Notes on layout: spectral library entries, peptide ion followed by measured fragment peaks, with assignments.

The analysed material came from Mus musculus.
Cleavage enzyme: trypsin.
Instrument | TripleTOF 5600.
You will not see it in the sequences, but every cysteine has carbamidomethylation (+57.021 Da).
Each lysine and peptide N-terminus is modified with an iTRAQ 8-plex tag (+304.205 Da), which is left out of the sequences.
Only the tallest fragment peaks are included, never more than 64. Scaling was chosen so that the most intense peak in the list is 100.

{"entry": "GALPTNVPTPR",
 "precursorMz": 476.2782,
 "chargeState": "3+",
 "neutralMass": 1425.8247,
 "msms": [[140.080, 7], [141.090, 9], [143.096, 9], [145.108, 8], [153.106, 8], [158.079, 13], [158.090, 11, "y1-NH3"], [159.102, 13], [160.086, 93], [161.109, 12], [162.094, 65], [163.113, 10], [165.117, 6], [166.100, 10], [171.110, 14], [174.131, 6], [175.117, 38, "y1"], [181.094, 15], [186.146, 9], [188.146, 37], [199.180, 9], [201.179, 12], [203.181, 8], [219.191, 14], [255.146, 33, "y2-NH3"], [256.144, 17], [272.169, 12, "y2"], [273.177, 9], [295.141, 13], [314.154, 6], [362.231, 56, "b1"], [376.255, 8], [405.258, 7], [405.274, 31, "a2"], [420.235, 28], [433.268, 100, "b2"], [451.314, 10], [452.263, 8], [453.259, 6], [454.250, 8], [470.272, 36, "y4"], [508.340, 6], [518.354, 11, "a3"], [518.371, 8], [519.364, 6], [532.320, 6], [533.326, 23], [546.350, 70, "b3"], [567.290, 6], [570.332, 7], [632.382, 7], [648.355, 10], [649.359, 11], [684.391, 16], [785.439, 11], [785.461, 6], [795.405, 7], [795.435, 11], [806.454, 12], [810.453, 9], [859.491, 10], [864.463, 8], [882.481, 11], [952.557, 57]]}
Posterior probability: 0.99